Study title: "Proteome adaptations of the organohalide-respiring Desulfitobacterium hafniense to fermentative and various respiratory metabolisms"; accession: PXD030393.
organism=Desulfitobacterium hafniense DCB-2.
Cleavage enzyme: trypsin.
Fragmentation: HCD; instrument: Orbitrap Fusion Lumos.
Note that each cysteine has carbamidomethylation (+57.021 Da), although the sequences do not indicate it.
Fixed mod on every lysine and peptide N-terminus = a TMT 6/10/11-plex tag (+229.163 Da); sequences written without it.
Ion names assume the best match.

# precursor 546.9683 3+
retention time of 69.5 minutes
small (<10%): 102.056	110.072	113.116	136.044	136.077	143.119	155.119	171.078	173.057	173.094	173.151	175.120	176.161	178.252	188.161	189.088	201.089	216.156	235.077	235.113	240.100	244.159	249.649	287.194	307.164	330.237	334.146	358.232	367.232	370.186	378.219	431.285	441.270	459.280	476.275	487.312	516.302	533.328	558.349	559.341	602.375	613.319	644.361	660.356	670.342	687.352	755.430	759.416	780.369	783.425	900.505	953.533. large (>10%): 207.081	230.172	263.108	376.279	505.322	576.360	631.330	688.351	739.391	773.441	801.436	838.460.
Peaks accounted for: 376.28 (y1), 505.32 (y2), 576.36 (y3), 739.39 (y4), 838.46 (y5), 476.28 (y6 2+), 287.19 (b1), 358.23 (b2), 459.28 (b3), 516.30 (b4), 631.33 (b5), 688.35 (b6), 801.44 (b7), 900.51 (b8), 487.31 (y2-H2O), 244.16 (y2-H2O 2+), 558.35 (y3-H2O), 441.27 (b3-H2O), 613.32 (b5-H2O), 670.34 (b6-H2O), 783.43 (b7-H2O), 330.24 (a2), 431.29 (a3), 660.36 (a6), 773.44 (a7), 173.06 (int. GD), 173.09 (int. AT), 201.09 (int. AE), 207.08 (int. M[Dioxidation]A-CO), 235.08 (int. M[Dioxidation]A), 235.11 (int. VM[Dioxidation]-CO), 263.11 (int. VM[Dioxidation]), 334.15 (int. VM[Dioxidation]A), 102.06 (Imm-E), 230.17 (cleaved tag)
Best candidate: GATGDGIVM[Dioxidation]AEK
Match confidence: 90%
Mods: dioxidation on M9
Monoisotopic mass: 1637.8700 Da
Precursor neutral mass: 1637.883 Da
Order not fixed by the main ion series: none